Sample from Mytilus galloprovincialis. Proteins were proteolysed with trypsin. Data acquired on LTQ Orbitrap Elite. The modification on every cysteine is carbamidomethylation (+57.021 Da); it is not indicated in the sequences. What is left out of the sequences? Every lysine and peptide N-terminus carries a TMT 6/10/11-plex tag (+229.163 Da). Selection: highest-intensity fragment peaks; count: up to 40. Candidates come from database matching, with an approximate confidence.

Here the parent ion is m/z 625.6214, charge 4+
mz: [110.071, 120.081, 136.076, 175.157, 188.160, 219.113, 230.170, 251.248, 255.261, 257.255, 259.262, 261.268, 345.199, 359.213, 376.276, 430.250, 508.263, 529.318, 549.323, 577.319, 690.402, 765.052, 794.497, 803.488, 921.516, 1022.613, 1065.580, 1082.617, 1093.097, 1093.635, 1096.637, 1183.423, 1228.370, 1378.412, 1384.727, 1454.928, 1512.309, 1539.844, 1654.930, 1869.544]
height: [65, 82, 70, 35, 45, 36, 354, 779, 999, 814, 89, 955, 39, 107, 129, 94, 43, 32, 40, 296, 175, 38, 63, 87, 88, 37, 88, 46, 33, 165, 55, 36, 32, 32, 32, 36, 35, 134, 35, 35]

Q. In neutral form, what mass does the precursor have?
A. It is 2498.456 Da, since (m/z − 1.00728) × 4 gives that value.

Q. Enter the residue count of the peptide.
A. The peptide is 13 residues long.

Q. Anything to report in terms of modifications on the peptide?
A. None.

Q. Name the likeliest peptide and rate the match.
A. EAFIIFDKDNDKK
Confidence: secure, 99%

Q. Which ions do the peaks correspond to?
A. immonium F = 120.081, tag ion = 230.170, b1 = 359.213, y1 = 376.276, b2 = 430.250, a3 = 549.323, b3 = 577.319, b4 = 690.402, b5 = 803.488, b7 = 1065.580

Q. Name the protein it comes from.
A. Sulfhydryl light chain (MGAL_10B060942, A0A8B6HJD5), residues 14 to 26; it is shared, with other genes numbering 1.